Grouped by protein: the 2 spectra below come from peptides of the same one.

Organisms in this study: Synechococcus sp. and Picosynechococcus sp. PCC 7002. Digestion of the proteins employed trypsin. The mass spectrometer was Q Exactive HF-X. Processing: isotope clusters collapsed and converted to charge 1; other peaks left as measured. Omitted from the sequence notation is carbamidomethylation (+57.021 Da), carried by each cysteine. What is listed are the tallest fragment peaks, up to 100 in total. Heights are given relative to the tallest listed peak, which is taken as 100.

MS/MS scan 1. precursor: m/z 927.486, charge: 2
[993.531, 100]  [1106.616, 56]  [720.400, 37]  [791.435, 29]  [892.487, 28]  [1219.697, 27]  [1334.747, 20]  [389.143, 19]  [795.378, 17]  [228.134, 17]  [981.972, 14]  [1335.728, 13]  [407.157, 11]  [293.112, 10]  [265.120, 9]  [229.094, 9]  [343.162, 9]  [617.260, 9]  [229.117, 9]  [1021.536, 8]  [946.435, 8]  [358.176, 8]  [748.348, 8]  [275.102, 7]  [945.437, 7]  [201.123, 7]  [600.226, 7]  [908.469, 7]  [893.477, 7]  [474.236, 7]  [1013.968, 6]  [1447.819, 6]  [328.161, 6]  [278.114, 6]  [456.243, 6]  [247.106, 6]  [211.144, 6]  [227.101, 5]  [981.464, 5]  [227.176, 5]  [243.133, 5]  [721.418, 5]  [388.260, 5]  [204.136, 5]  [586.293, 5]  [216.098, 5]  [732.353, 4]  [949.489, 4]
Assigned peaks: 201.12 is LD-CO internal, 227.18 is LI internal, 228.13 is NL internal, 229.12 is LD internal, 265.12 is a2, 275.10 is b2-H2O, 278.11 is YN internal, 293.11 is b2, 343.16 is NLD internal, 389.14 is b3-H2O, 407.16 is b3, 456.24 is NLDL internal, 617.26 is b5-H2O, 720.40 is y6, 748.35 is b6, 791.44 is y7, 892.49 is y8, 993.53 is y9, 1106.62 is y10, 1219.70 is y11, 1447.82 is y13
Potential peptides: {"EYNLDLITTAPSVVYR": "99%"}

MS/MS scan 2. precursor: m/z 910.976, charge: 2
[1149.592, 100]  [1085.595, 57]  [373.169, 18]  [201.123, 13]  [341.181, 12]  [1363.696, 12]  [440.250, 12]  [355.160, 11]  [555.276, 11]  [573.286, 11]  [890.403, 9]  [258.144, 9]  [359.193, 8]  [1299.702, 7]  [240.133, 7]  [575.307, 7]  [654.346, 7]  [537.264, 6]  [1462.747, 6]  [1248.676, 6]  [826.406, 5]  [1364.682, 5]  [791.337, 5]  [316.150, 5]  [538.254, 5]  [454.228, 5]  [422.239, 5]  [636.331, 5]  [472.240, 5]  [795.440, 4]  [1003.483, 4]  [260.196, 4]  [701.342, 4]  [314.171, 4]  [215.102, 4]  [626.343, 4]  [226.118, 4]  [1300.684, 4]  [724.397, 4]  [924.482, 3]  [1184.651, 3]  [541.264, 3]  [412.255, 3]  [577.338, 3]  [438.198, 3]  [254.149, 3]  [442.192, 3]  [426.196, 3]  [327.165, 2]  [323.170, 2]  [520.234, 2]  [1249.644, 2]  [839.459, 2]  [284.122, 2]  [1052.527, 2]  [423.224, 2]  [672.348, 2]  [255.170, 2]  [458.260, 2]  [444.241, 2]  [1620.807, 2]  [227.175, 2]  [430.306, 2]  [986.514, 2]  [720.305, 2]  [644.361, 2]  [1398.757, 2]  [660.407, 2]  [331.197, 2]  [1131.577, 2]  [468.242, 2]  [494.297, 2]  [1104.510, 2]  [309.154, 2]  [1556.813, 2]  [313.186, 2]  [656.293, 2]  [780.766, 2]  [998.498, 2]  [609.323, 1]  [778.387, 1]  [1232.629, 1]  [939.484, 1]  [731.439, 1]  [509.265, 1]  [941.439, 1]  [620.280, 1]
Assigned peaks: 201.12 is b2, 215.10 is VD internal, 226.12 is PQ internal, 240.13 is b3-H2O, 258.14 is b3, 260.20 is y2, 314.17 is VDV internal, 316.15 is TVD internal, 331.20 is a4, 341.18 is b4-H2O, 355.16 is PQE internal, 359.19 is b4, 373.17 is GTVD internal, 426.20 is PQEA internal, 430.31 is y4, 440.25 is b5-H2O, 454.23 is y8-NH3^2, 458.26 is b5, 555.28 is b6-H2O, 573.29 is b6, 575.31 is y10^2, 577.34 is y5, 644.36 is a7, 654.35 is b7-H2O, 660.41 is y6-CH4SO, 672.35 is b7, 720.31 is PQEAFM[Oxidation] internal, 724.40 is y6, 731.44 is y7-CH4SO, 795.44 is y7, 924.48 is y8, 1052.53 is y9, 1085.60 is y10-CH4SO, 1131.58 is y10-H2O, 1149.59 is y10, 1248.68 is y11, 1363.70 is y12, 1398.76 is y13-CH4SO, 1462.75 is y13, 1620.81 is y15
Potential peptides: {"SIGTVDVPQEAFM[Oxidation]AVLK": "99%"}

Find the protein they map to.
Elongation factor 4 (lepA, B1XK44, Picosynechococcus sp.).

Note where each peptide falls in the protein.
EYNLDLITTAPSVVYR (363-378), SIGTVDVPQEAFMAVLK (583-599).

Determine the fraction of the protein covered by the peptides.
Covered residues: 33/602 (5%).